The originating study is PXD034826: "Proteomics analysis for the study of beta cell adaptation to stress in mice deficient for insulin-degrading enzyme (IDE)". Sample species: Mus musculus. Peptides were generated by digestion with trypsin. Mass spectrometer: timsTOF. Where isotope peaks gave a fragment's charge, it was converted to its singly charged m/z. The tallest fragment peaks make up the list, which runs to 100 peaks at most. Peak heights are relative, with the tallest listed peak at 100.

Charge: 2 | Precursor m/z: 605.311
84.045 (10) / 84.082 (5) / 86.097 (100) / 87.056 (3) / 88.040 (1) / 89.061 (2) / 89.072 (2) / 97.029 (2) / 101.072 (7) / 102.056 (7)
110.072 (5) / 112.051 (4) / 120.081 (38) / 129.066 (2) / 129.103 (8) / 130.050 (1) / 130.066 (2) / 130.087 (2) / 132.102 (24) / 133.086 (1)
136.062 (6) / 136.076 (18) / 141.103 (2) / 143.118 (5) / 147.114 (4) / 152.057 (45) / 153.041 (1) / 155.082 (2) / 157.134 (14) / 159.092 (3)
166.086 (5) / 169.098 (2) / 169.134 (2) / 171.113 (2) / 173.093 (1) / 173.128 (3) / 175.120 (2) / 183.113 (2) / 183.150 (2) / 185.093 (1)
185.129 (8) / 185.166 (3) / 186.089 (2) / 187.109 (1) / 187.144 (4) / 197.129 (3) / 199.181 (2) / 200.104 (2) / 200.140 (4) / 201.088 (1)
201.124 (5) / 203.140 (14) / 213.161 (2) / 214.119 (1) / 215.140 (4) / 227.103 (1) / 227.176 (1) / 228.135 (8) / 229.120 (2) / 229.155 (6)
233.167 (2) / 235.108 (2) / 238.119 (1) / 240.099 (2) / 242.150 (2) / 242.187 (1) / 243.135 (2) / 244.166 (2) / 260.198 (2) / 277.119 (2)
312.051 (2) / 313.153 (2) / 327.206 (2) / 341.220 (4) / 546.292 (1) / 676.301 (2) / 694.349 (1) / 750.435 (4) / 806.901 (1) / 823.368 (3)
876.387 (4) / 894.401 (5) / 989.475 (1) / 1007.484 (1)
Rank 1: GPGTSFEFALAI
Confidence: 99%
Theoretical neutral mass: 1208.6077 Da; Intensity explained: 47%; Bonds covered: 7 of 11; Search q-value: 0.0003; Species: Mus musculus; Measured neutral mass: 1208.607 Da; Specificity: one end was not made by the enzyme
Ions assigned: {"84.045": "imm E-H2O", "86.097": "imm L/I", "102.056": "imm E", "120.081": "imm F", "132.102": "y1", "155.082": "b2", "185.129": "y2-H2O", "203.140": "y2", "235.108": "internal-SF", "277.119": "internal-FE", "313.153": "b4", "676.301": "b7", "823.368": "b8", "876.387": "b9-H2O", "894.401": "b9", "989.475": "b10-H2O", "1007.484": "b10"}